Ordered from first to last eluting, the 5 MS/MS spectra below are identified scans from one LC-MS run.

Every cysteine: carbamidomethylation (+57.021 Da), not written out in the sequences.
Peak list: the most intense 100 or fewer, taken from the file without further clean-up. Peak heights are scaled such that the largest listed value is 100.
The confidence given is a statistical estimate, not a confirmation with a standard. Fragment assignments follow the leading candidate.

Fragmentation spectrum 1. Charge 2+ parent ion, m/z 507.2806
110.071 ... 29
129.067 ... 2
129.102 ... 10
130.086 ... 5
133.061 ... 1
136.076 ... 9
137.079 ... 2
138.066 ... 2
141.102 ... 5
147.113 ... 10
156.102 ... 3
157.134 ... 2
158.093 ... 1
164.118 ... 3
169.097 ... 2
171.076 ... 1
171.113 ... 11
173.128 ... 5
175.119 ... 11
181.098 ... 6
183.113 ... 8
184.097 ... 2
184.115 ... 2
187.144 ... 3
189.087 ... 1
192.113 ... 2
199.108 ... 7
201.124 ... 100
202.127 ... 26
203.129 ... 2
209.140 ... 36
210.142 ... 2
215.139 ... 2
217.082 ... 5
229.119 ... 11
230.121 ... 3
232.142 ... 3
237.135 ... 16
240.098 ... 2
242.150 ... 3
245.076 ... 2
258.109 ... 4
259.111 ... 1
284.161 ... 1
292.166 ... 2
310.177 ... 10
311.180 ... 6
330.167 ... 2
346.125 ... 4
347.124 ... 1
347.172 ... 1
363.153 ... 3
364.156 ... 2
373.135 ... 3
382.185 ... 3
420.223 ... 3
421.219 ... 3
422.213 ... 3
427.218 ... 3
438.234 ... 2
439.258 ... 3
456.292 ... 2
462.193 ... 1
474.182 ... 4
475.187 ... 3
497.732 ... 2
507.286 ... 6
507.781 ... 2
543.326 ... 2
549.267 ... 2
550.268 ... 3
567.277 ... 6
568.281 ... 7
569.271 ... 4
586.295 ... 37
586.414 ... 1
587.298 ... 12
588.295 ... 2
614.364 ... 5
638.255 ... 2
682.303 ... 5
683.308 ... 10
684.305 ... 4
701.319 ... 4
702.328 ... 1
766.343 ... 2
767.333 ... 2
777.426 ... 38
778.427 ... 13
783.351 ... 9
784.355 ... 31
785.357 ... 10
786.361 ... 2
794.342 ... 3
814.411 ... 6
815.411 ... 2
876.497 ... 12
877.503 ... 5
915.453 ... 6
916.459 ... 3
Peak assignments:
* 110.071 = immonium H
* 136.076 = immonium Y
* 137.079 = immonium Y isotope
* 158.093 = y1-17
* 175.119 = y1
* 209.140 = a2
* 210.142 = a2 isotope
* 237.135 = b2
* 382.185 = b3-18
* 420.223 = b8(2+)
* 456.292 = y4
* 543.326 = y5
* 614.364 = y6
* 777.426 = y7
* 778.427 = y7 isotope
* 876.497 = y8
* 877.503 = y8 isotope
Candidate: HVYASPALR
Certainty: almost certain, 99%
Modified residues: none; Calculated monoisotopic mass: 1012.5454 Da; Measured neutral mass: 1012.547 Da

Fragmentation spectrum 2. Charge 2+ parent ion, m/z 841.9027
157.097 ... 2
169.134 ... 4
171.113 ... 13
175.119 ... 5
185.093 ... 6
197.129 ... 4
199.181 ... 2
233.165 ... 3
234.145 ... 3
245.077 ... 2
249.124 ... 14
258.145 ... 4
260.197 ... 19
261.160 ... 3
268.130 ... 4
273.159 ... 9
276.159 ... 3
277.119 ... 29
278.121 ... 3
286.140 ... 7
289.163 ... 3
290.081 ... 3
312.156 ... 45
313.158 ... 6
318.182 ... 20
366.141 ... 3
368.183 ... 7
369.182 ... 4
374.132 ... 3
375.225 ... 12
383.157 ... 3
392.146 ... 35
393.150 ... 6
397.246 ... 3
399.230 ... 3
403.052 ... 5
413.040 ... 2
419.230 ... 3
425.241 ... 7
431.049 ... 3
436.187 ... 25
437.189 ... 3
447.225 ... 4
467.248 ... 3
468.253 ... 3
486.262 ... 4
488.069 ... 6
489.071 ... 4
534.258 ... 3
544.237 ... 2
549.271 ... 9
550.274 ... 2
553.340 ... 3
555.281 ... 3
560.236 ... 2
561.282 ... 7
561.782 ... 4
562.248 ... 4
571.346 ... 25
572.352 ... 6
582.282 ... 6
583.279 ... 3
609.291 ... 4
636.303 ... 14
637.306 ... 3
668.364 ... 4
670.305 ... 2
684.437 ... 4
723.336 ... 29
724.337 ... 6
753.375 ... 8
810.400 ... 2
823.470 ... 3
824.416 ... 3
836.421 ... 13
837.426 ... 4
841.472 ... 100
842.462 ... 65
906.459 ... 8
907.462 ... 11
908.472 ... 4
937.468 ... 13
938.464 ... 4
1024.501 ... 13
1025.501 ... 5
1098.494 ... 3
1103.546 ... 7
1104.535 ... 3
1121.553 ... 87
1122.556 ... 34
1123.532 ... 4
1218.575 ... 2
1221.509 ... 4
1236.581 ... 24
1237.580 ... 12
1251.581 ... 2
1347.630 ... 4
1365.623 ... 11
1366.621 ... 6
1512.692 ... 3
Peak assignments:
* 157.097 = int(PS-28)
* 171.113 = b2
* 185.093 = int(PS)
* 233.165 = int(LF-28)
* 245.077 = int(ED)
* 249.124 = int(FE-28)
* 258.145 = y2-18
* 261.160 = int(LF)
* 268.130 = int(PST-18)
* 276.159 = y2
* 277.119 = int(FE)
* 278.121 = int(FE) isotope
* 286.140 = int(PST)
* 290.081 = int(CE)
* 318.182 = b3
* 374.132 = int(FED-18)
* 392.146 = int(FED)
* 393.150 = int(FED) isotope
* 419.230 = a4
* 436.187 = y3
* 437.189 = y3 isotope
* 447.225 = b4
* 534.258 = a5
* 544.237 = b5-18
* 549.271 = y4
* 550.274 = y4 isotope
* 561.282 = y10(2+)
* 561.782 = y10(2+) isotope
* 562.248 = b5
* 636.303 = y5
* 637.306 = y5 isotope
* 723.336 = y6
* 724.337 = y6 isotope
* 836.421 = y7
* 837.426 = y7 isotope
* 937.468 = y8
* 938.464 = y8 isotope
* 1024.501 = y9
* 1025.501 = y9 isotope
* 1103.546 = y10-18
* 1104.535 = y10-17
* 1121.553 = y10
* 1122.556 = y10 isotope
* 1218.575 = y11-18
* 1236.581 = y11
* 1237.580 = y11 isotope
* 1365.623 = y12
* 1366.621 = y12 isotope
* 1512.692 = y13
Candidate: GLFEDPSTLSSICEK
Certainty: almost certain, 99%
Modified residues: only the fixed ones; Calculated monoisotopic mass: 1681.7869 Da; Measured neutral mass: 1681.791 Da

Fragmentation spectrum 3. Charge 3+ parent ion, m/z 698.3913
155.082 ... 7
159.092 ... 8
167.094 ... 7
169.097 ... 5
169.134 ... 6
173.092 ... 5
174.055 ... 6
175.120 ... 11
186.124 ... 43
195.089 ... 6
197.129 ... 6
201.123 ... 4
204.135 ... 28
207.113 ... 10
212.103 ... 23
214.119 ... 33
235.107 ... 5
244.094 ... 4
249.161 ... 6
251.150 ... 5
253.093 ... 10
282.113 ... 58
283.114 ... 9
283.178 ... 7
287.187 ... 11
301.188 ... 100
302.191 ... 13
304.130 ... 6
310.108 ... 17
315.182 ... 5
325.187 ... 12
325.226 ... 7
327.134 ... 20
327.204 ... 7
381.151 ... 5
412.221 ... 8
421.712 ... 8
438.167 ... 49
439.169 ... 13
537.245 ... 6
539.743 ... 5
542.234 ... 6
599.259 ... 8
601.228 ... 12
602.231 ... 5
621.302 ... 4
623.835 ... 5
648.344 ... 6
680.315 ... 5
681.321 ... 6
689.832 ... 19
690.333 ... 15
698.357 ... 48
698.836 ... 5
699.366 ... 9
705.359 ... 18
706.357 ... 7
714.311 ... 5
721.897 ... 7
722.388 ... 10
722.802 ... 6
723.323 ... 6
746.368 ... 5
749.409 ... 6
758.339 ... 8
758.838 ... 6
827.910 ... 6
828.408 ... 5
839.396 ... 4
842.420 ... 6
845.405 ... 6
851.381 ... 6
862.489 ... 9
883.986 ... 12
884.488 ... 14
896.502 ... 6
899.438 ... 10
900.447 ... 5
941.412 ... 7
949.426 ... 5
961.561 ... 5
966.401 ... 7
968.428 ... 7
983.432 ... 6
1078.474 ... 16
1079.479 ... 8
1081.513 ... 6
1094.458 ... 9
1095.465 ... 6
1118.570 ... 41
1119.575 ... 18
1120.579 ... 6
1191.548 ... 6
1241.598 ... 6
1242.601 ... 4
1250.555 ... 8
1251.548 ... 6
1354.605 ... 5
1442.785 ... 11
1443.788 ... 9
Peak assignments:
* 175.120 = y1
* 186.124 = a2
* 214.119 = b2
* 327.204 = b3
* 623.835 = y11(2+)
* 721.897 = y13(2+)
* 883.986 = y16(2+)
* 884.488 = y16(2+) isotope
* 1118.570 = y10
* 1119.575 = y10 isotope
* 1120.579 = y10 2nd isotope
* 1442.785 = y13
* 1443.788 = y13 isotope
Candidate: NVIPNLPVKPGLEGYVMPR
Certainty: highly likely, 90%
Modified residues: none; Calculated monoisotopic mass: 2092.1503 Da; Measured neutral mass: 2092.152 Da

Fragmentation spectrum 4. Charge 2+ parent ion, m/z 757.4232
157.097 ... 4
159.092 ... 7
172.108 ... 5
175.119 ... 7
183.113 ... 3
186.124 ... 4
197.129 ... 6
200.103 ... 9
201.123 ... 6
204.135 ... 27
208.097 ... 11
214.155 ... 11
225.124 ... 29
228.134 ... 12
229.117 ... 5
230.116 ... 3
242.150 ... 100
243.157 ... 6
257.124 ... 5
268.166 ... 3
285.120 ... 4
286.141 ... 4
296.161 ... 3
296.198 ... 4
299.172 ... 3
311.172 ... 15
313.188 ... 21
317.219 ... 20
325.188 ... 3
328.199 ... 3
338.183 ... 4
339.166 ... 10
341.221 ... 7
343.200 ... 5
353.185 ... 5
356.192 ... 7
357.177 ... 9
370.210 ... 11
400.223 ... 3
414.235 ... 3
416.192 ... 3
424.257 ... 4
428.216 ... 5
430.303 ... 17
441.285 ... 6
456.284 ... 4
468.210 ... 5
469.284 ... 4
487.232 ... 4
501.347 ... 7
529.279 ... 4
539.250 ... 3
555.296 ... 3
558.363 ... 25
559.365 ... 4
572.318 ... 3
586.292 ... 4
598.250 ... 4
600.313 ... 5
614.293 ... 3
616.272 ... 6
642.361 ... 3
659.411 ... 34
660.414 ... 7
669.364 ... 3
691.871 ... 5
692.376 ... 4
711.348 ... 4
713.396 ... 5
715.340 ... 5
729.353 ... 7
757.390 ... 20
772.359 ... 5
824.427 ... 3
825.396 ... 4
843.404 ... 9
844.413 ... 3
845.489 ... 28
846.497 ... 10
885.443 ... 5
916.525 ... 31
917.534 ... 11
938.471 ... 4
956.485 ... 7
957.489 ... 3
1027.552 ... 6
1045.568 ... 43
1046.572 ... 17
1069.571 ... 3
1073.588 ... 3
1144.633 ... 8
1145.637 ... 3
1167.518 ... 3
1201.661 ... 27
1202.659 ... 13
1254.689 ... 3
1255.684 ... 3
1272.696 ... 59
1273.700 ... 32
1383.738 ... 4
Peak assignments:
* 157.097 = int(GV)
* 159.092 = immonium W
* 172.108 = int(QA-28)
* 186.124 = y2-18
* 200.103 = int(QA)
* 201.123 = int(VE-28)
* 204.135 = y2
* 214.155 = a2
* 225.124 = b2-17
* 228.134 = int(AGV)
* 229.117 = int(VE)
* 230.116 = int(TGA)
* 242.150 = b2
* 257.124 = int(QAG)
* 286.141 = int(GVE)
* 296.161 = b3-17
* 313.188 = b3
* 317.219 = y3
* 343.200 = int(TGAL)
* 353.185 = b4-17
* 356.192 = int(QAGV)
* 357.177 = int(AGVE)
* 370.210 = b4
* 416.192 = int(AWTG)
* 430.303 = y4
* 558.363 = y6
* 559.365 = y6 isotope
* 659.411 = y7
* 660.414 = y7 isotope
* 669.364 = b7
* 691.871 = y14-18(2+)
* 692.376 = y14-18(2+) isotope
* 845.489 = y8
* 846.497 = y8 isotope
* 916.525 = y9
* 917.534 = y9 isotope
* 938.471 = b9-18
* 956.485 = b9
* 957.489 = b9 isotope
* 1027.552 = y10-18
* 1045.568 = y10
* 1046.572 = y10 isotope
* 1144.633 = y11
* 1145.637 = y11 isotope
* 1201.661 = y12
* 1202.659 = y12 isotope
* 1254.689 = y13-18
* 1255.684 = y13-18 isotope
* 1272.696 = y13
* 1273.700 = y13 isotope
* 1383.738 = y14-17
Candidate: LQAGVEAWTGALLGK
Certainty: almost certain, 99%
Modified residues: none; Calculated monoisotopic mass: 1512.8300 Da; Measured neutral mass: 1512.832 Da

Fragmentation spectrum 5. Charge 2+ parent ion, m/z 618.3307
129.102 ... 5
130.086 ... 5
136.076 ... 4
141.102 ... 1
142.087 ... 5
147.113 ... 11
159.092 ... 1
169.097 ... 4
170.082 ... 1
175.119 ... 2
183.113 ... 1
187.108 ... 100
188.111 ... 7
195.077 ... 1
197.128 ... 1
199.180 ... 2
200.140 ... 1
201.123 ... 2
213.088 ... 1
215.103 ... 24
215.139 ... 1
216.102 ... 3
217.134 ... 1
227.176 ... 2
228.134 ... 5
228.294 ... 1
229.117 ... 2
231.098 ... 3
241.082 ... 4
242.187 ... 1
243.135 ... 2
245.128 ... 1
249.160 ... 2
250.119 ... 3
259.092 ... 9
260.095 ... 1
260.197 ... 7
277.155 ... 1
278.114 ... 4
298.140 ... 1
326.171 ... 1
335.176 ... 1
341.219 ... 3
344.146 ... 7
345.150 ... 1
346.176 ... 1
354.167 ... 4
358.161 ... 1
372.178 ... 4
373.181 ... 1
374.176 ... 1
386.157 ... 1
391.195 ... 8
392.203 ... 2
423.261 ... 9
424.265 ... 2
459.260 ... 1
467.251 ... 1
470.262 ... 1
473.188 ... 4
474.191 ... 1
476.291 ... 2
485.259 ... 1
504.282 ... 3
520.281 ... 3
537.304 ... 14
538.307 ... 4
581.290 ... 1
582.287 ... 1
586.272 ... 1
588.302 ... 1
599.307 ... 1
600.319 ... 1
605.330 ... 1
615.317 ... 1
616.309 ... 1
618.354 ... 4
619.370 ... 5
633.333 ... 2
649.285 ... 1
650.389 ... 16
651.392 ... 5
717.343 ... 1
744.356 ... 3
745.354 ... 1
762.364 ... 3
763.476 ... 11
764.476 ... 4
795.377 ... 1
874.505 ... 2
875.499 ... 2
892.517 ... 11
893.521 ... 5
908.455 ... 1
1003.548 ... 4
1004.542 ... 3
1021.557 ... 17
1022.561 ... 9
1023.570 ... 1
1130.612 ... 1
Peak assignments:
* 129.102 = y1-18
* 130.086 = y1-17
* 136.076 = immonium Y
* 147.113 = y1
* 187.108 = a2
* 188.111 = a2 isotope
* 199.180 = int(LL-28)
* 200.140 = int(LN-28)
* 201.123 = int(VE-28)
* 215.103 = b2
* 215.139 = int(EL-28)
* 227.176 = int(LL)
* 228.134 = int(LN)
* 229.117 = int(VE)
* 231.098 = int(EE-28)
* 241.082 = int(EE-18)
* 242.187 = y2-18
* 243.135 = int(EL)
* 249.160 = int(YL-28)
* 250.119 = int(NY-28)
* 259.092 = int(EE)
* 260.095 = int(EE) isotope
* 260.197 = y2
* 277.155 = int(YL)
* 278.114 = int(NY)
* 341.219 = int(LLN)
* 344.146 = b3
* 345.150 = b3 isotope
* 354.167 = int(EEL-18)
* 358.161 = int(VEE)
* 372.178 = int(EEL)
* 373.181 = int(EEL) isotope
* 391.195 = int(LNY)
* 423.261 = y3
* 424.265 = y3 isotope
* 470.262 = int(ELLN)
* 473.188 = b4
* 474.191 = b4 isotope
* 485.259 = int(EELL)
* 504.282 = int(LLNY)
* 520.281 = y4-17
* 537.304 = y4
* 538.307 = y4 isotope
* 586.272 = b5
* 650.389 = y5
* 651.392 = y5 isotope
* 763.476 = y6
* 764.476 = y6 isotope
* 874.505 = y7-18
* 892.517 = y7
* 893.521 = y7 isotope
* 1003.548 = y8-18
* 1021.557 = y8
* 1022.561 = y8 isotope
* 1023.570 = y8 2nd isotope
Candidate: DVEELLNYLK
Certainty: almost certain, 99%
Modified residues: none; Calculated monoisotopic mass: 1234.6445 Da; Measured neutral mass: 1234.647 Da

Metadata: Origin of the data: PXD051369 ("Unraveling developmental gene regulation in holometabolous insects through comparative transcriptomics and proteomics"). The material is from Bombyx mori. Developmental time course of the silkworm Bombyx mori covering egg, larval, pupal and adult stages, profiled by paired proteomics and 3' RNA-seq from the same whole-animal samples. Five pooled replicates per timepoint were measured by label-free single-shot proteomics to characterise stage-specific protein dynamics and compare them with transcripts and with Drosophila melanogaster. Sample details: material: whole animal; time: egg, freshly laid (white); stage: egg. Protease used: trypsin. Precursors were fragmented using HCD; instrument: Orbitrap Exploris 480.